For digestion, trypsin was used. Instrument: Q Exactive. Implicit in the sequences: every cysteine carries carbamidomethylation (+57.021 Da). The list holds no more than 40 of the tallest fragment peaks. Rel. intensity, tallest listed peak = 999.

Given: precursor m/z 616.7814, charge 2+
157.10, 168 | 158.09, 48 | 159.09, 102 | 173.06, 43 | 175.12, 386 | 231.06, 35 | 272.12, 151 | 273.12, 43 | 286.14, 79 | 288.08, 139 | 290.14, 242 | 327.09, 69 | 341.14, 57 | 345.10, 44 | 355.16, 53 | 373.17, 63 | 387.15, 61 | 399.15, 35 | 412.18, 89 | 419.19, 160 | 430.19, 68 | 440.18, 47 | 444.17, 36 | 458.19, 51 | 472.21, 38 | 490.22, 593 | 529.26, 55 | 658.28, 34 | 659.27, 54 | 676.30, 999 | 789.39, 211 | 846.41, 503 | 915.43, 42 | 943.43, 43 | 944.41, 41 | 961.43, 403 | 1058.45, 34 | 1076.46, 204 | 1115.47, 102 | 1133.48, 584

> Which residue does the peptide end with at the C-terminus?
That is arginine (R).

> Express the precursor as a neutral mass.
1231.548 Da, which is the difference m/z − 1.00728 multiplied by 2.

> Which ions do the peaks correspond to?
175.12 → y1+
290.14 → y2+
419.19 → y3+
490.22 → y4+
676.30 → y5+
789.39 → y6+
846.41 → y7+
961.43 → y8+
1076.46 → y9+
1133.48 → y10+
157.10 → b2+
272.12 → b3+
387.15 → b4+
444.17 → b5+
1058.45 → b10+
158.09 → y1-NH3+
273.12 → y2-NH3+
472.21 → y4-H2O+
659.27 → y5-NH3+
944.41 → y8-NH3+
1115.47 → y10-H2O+
173.06 → internal GD
231.06 → internal DD
286.14 → internal DGL
288.08 → internal GDD
345.10 → internal GDDG
159.09 → imm. W

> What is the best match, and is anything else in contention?
VGDDGLWAEDR [0.99]

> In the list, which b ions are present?
b2, b3, b4, b5 and b10.

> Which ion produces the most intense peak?
m/z 676.30 represents y5+, namely the last 5 residues (WAEDR), charge 1+.

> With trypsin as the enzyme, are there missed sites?
None were missed.